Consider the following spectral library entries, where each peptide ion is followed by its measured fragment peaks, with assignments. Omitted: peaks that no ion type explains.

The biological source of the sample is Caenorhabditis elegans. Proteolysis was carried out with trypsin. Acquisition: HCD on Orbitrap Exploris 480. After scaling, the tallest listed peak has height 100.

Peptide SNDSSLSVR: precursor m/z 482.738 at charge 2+
174.087 : 14 a2
175.118 : 46 y1
184.071 : 7 b2-H2O
185.055 : 26 b2-NH3
187.108 : 9 internal SV
201.123 : 8 internal SL
202.081 : 58 b2
230.077 : 10 internal ND
274.186 : 10 y2
300.081 : 21 b3-NH3
317.108 : 17 b3
361.216 : 39 y3
474.303 : 31 y4
561.332 : 78 y5
648.365 : 80 y6
763.389 : 100 y7
Estimated confidence: 0.99

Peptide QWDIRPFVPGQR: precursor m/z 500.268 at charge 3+
120.080 : 19 F immonium
159.091 : 6 W immonium
175.118 : 14 y1
229.129 : 37 y4²⁺
270.190 : 4 internal IR
286.148 : 3 y2-NH3
287.149 : 7 a2
298.117 : 7 b2-NH3
341.176 : 7 b5-H2O²⁺
341.668 : 5 b5-NH3²⁺
360.198 : 13 y3
400.726 : 4 y7²⁺
412.159 : 16 b3-H2O
413.149 : 8 b3-NH3
440.224 : 9 y4-NH3
457.250 : 100 y4
463.237 : 3 b7-H2O²⁺
478.775 : 12 y8²⁺
494.263 : 84 precursor-H2O³⁺
494.597 : 95 precursor-NH3³⁺
535.313 : 76 y9²⁺
556.317 : 5 y5
592.827 : 51 y10²⁺
682.326 : 16 b5-NH3
685.869 : 10 y11²⁺
686.367 : 12 y6-NH3
703.392 : 14 y6
779.380 : 3 b6-NH3
800.437 : 19 y7
926.446 : 31 b7-NH3
1025.516 : 8 b8-NH3
Estimated confidence: 0.99